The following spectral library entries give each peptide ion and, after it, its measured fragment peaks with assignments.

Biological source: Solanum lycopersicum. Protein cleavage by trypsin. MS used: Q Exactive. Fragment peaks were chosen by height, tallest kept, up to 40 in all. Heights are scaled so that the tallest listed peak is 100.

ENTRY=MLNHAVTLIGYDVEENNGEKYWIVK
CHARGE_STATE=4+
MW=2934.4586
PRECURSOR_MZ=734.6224
# Ion m/z	RA %	annotation
120.081	21
129.103	25	y1-H2O
130.086	22	y1-NH3
136.076	100	immonium Y
147.113	47	y1
159.092	20	immonium W
187.108	23
193.097	44	internal GY-CO
201.124	13	internal VT
215.139	8	internal TL
221.092	23	internal GY
246.181	45	y2
263.139	13
279.098	15	internal YD
336.118	42	internal GYD
359.266	15	y3
545.349	15	y4
567.272	38	b5
666.340	31	b6
674.349	8
690.355	15	y11++
708.418	13	y5
749.376	55	b7-H2O
754.877	30	y12++
767.390	58	b7
804.411	32	y13++
861.922	22	y14++
862.444	74
863.460	30	b8-NH3
880.470	63	b8
892.417	16
915.499	25
943.453	13	y15++
971.961	43	y16++
1005.488	15
1022.565	15	y8
1028.573	44
1050.582	17	b10
1127.615	10
1250.640	17	y10
$$$$
Confidence: 99%

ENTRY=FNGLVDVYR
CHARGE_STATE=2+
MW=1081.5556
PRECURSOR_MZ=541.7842
# Ion m/z	RA %	annotation
110.071	3
120.081	100	immonium F
129.103	14
136.076	15	immonium Y
143.118	3	internal GL-CO
147.113	9
159.091	3
165.102	3
169.133	3
171.112	3	internal GL
172.072	5	internal NG
175.119	19	y1
187.144	3
201.123	3
203.118	10
211.143	3
215.140	6
217.097	16
233.132	3
245.092	11	b2-NH3
262.119	14	b2
285.157	3	internal NGL
294.181	3
319.139	14	b3
321.156	7	y2-NH3
338.184	3	y2
369.191	3
385.211	3	internal GLVD
387.202	20
437.250	28	y3
552.278	24	y4
553.288	7
634.321	3	y5-NH3
651.346	44	y5
764.431	9	y6
821.450	40	y7
900.455	6
918.467	3	y8-NH3
935.485	12	y8
936.503	3
$$$$
Confidence: 99%